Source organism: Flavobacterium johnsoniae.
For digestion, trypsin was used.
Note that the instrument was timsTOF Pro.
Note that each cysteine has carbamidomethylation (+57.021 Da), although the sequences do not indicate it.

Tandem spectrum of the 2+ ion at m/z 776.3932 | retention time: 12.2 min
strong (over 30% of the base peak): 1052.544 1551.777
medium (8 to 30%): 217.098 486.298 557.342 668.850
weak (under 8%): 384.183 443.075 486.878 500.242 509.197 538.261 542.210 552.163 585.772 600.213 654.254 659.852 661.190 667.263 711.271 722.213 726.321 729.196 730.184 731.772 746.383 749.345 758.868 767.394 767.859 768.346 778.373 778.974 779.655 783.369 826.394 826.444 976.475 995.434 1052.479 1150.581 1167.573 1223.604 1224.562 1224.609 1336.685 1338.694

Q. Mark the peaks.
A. 486.298 = y4; 500.242 = b5; 557.342 = y5; 659.852 = y13-H2O 2+; 668.850 = y13 2+; 767.394 = p-H2O 2+; 783.369 = b8; 826.444 = y8; 995.434 = b10; 1052.544 = y10; 1223.604 = y12; 1224.609 = y12 isotope; 1336.685 = y13; 1551.777 = p

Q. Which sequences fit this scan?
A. SQIGNPEGPDAPNKK (99%)

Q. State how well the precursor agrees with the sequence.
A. The calculated m/z equals 776.3917; accordingly, the error equals +1.9 ppm.

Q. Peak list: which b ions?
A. b5, b8 and b10.

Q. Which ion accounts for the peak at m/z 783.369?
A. The ion at m/z 783.369 is b8, corresponding to the first 8 residues (SQIGNPEG), charge 1+.

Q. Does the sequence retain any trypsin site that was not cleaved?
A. Missed cleavage count: 1; located after K14.